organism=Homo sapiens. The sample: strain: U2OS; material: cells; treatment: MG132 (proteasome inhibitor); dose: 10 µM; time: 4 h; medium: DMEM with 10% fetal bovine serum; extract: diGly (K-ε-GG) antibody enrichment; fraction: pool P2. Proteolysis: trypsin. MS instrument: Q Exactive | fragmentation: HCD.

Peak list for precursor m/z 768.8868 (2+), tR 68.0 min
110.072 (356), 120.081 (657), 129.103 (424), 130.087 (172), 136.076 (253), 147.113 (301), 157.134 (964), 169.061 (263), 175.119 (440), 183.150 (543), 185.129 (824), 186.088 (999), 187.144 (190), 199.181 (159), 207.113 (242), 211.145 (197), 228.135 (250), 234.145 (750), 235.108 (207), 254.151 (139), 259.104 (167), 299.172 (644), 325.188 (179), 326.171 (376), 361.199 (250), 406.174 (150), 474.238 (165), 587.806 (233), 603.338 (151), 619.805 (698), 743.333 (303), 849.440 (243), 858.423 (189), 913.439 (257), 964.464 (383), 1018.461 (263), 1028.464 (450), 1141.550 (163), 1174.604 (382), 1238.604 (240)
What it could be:
  ALNPLDYM(ox)K(gg)WR	99%
PTMs: oxidation on M8 and a diglycine remnant of ubiquitin on K9 | Molecular formula: C69H105N19O19S | Monoisotopic mass: 1535.7555 Da | Explained intensity: 50% | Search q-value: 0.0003 | Protein: Mitochondrial sodium/calcium exchanger protein (SLC8B1, Q6J4K2) | Position in protein: 308-318 | Measured neutral mass: 1535.759 Da
Identified fragments:
110.072 356 unassigned
120.081 657 unassigned
129.103 424 unassigned
130.087 172 unassigned
136.076 253 immonium Y
147.113 301 unassigned
157.134 964 a2
169.061 263 unassigned
175.119 440 y1
183.150 543 unassigned
185.129 824 b2
186.088 999 unassigned
187.144 190 unassigned
199.181 159 unassigned
207.113 242 unassigned
211.145 197 unassigned
228.135 250 unassigned
234.145 750 unassigned
235.108 207 unassigned
254.151 139 unassigned
259.104 167 unassigned
299.172 644 b3
325.188 179 LNP internal
326.171 376 PLD internal
361.199 250 y2
406.174 150 unassigned
474.238 165 unassigned
587.806 233 y8-CH4SO²⁺
603.338 151 y3
619.805 698 y8²⁺
743.333 303 unassigned
849.440 243 y5-CH4SO
858.423 189 unassigned
913.439 257 y5
964.464 383 y6-CH4SO
1018.461 263 unassigned
1028.464 450 y6
1141.550 163 y7
1174.604 382 y8-CH4SO
1238.604 240 y8